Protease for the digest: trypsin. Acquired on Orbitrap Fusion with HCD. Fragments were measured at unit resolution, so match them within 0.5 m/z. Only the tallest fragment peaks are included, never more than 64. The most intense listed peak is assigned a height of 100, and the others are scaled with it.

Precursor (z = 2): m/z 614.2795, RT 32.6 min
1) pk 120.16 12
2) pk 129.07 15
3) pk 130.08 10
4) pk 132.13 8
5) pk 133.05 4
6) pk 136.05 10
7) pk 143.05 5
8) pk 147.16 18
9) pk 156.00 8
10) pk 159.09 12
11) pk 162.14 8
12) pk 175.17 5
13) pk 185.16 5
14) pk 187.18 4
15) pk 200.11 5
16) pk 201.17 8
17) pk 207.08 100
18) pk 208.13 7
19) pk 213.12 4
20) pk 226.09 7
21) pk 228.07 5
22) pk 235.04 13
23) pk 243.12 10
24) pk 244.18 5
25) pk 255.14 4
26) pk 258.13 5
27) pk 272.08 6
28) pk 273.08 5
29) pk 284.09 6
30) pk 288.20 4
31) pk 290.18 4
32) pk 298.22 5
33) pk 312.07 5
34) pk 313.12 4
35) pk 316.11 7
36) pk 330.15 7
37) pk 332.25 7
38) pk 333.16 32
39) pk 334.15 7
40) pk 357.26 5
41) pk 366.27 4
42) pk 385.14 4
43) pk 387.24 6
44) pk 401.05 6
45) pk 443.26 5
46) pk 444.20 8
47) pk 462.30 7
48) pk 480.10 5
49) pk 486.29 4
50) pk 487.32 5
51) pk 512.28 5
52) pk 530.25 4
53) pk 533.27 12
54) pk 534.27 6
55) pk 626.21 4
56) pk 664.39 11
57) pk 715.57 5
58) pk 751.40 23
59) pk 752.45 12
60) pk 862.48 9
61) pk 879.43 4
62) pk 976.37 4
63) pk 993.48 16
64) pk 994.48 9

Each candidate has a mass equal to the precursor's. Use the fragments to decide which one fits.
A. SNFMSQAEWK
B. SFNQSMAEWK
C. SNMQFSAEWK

B (SFNQSMAEWK). Looking at matched b and y ions, we get 6 for A, 10 for B and 4 for C.

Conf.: 99%
Identified fragments: immonium F at 120.16, y1-H2O at 129.07, y1 at 147.16, immonium W at 159.09, a2 at 207.08, b2 at 235.04, y2-NH3 at 316.11, b3-NH3 at 332.25, y2 at 333.16, y3-H2O at 444.20, y3 at 462.30, y4 at 533.27, y4 M+1 at 534.27, y5 at 664.39, y6 at 751.40, y6 M+1 at 752.45, y7-NH3 at 862.48, y7 at 879.43, y8-NH3 at 976.37, y8 at 993.48, y8 M+1 at 994.48